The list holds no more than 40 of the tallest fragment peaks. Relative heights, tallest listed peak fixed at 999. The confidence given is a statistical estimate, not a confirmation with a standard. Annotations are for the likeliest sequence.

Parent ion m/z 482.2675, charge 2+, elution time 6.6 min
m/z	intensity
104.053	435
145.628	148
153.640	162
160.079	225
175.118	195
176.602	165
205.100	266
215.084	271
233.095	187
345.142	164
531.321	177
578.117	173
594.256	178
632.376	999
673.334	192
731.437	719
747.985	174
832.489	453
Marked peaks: 175.118 y1+; 531.321 y4+; 632.376 y5+; 731.437 y6+; 832.489 y7+; 233.095 b2+; 215.084 b2-H2O+; 205.100 a2+; 104.053 imm. M
Best match: MTVTEVKR (prob. 0.99)
Chemical formula: C40H74N12O13S
Matched intensity: 70%
Cleavages seen: 5 of 7
Taxon: Eubacterium maltosivorans

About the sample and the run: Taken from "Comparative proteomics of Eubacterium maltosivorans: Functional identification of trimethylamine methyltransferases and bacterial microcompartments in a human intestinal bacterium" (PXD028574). The sample originates from Eubacterium maltosivorans. Conditions of this sample: material: cells; medium: basal medium with 2.5 g/L peptone and 2.5 g/L yeast extract; time: late exponential phase. Peptides were produced with trypsin as the protease. The spectra come from Orbitrap Exploris 480, and fragmentation was by HCD.